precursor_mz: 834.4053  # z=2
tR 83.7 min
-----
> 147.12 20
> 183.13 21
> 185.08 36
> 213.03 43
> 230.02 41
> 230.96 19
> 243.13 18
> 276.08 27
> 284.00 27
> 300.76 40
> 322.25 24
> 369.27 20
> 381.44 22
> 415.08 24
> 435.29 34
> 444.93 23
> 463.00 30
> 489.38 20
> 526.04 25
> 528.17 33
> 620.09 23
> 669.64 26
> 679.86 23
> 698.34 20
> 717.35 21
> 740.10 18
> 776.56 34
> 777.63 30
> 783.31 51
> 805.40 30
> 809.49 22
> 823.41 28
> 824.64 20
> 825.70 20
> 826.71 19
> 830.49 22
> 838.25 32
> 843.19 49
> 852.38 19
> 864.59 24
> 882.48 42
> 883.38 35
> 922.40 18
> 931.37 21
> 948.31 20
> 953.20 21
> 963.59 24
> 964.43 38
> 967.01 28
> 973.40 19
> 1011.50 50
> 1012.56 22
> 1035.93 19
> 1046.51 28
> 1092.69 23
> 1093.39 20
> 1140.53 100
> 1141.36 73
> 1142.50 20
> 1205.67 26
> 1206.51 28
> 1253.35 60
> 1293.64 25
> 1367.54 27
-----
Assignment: NDANLEEVNAYLFR - 0.99
Monoisotopic mass: 1666.7951 Da; Explained intensity: 35%; Taxon: Filifactor alocis; Order not shown by the fragments: N1-D2, N9-Y11, F13-R14
Marked peaks:
-----
> 147.12 20 "?"
> 183.13 21 "?"
> 185.08 36 "?"
> 213.03 43 "b2-17"
> 230.02 41 "b2"
> 230.96 19 "?"
> 243.13 18 "?"
> 276.08 27 "?"
> 284.00 27 "b3-17"
> 300.76 40 "?"
> 322.25 24 "y2"
> 369.27 20 "?"
> 381.44 22 "?"
> 415.08 24 "b4"
> 435.29 34 "y3"
> 444.93 23 "?"
> 463.00 30 "?"
> 489.38 20 "?"
> 526.04 25 "?"
> 528.17 33 "b5"
> 620.09 23 "?"
> 669.64 26 "?"
> 679.86 23 "?"
> 698.34 20 "?"
> 717.35 21 "?"
> 740.10 18 "?"
> 776.56 34 "?"
> 777.63 30 "?"
> 783.31 51 "y6"
> 805.40 30 "?"
> 809.49 22 "?"
> 823.41 28 "?"
> 824.64 20 "?"
> 825.70 20 "?"
> 826.71 19 "?"
> 830.49 22 "?"
> 838.25 32 "?"
> 843.19 49 "?"
> 852.38 19 "?"
> 864.59 24 "?"
> 882.48 42 "y7"
> 883.38 35 "?"
> 922.40 18 "?"
> 931.37 21 "?"
> 948.31 20 "?"
> 953.20 21 "?"
> 963.59 24 "?"
> 964.43 38 "?"
> 967.01 28 "?"
> 973.40 19 "?"
> 1011.50 50 "y8"
> 1012.56 22 "y8+i"
> 1035.93 19 "?"
> 1046.51 28 "?"
> 1092.69 23 "?"
> 1093.39 20 "?"
> 1140.53 100 "y9"
> 1141.36 73 "y9+i"
> 1142.50 20 "?"
> 1205.67 26 "?"
> 1206.51 28 "?"
> 1253.35 60 "y10"
> 1293.64 25 "?"
> 1367.54 27 "y11"
-----

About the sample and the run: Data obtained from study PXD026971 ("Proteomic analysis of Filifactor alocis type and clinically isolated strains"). The sample under study is from Filifactor alocis. Conditions of this sample: material: cells; medium: fastidious anaerobe agar; time: 3 days; extract: tryptic digest (PreOmics iST). Protease for the digest: trypsin. Spectra from Orbitrap Fusion, fragmentation method HCD. Fragment m/z values are accurate only to about 0.5.